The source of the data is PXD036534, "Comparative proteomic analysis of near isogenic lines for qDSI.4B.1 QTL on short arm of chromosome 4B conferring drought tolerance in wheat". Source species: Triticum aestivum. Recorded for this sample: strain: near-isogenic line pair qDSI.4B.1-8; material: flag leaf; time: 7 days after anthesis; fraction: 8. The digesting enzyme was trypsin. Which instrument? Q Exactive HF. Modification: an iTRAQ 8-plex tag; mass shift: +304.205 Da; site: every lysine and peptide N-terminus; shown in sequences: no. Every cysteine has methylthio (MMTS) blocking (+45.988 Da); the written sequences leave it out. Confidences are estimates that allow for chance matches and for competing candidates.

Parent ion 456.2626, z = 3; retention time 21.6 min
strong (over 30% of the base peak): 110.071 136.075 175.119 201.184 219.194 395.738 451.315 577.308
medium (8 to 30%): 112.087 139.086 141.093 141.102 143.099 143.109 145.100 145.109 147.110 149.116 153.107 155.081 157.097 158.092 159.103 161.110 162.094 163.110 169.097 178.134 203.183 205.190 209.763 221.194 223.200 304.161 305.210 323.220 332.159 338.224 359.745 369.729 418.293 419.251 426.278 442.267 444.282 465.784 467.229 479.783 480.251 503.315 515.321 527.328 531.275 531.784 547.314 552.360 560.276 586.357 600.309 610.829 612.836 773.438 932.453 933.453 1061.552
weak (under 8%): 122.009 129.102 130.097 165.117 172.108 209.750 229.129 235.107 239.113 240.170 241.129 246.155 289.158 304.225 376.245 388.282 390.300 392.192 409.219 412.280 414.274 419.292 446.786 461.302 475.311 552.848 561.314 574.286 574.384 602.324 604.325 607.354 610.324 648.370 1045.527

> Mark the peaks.
112.087 → imm. R-NH3
136.075 → imm. Y
158.092 → y1-NH3
175.119 → y1
229.129 → y2-NH3
246.155 → y2
289.158 → y5++
305.210 → whole tag
332.159 → internal PAY
338.224 → b3++
390.300 → a1
392.192 → y3-NH3
395.738 → b4++
409.219 → y3
418.293 → b1
479.783 → b6++
480.251 → y4
560.276 → y5-NH3
561.314 → b7++
577.308 → y5
773.438 → b4-NH3
932.453 → y8-NH3
933.453 → y8-NH3 isotope

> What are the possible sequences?
- LTRDPAYAR [99%]

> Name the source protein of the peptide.
RNA helicase (A0A3B6LVM9), residues 546 to 554; number of other genes with the same peptide: 2.

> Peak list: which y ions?
y1, y2, y3, y4 and y5.

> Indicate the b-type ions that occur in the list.
b1, b3, b4, b6 and b7.

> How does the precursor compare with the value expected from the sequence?
Theory gives m/z 456.2630; the error is then -0.9 ppm.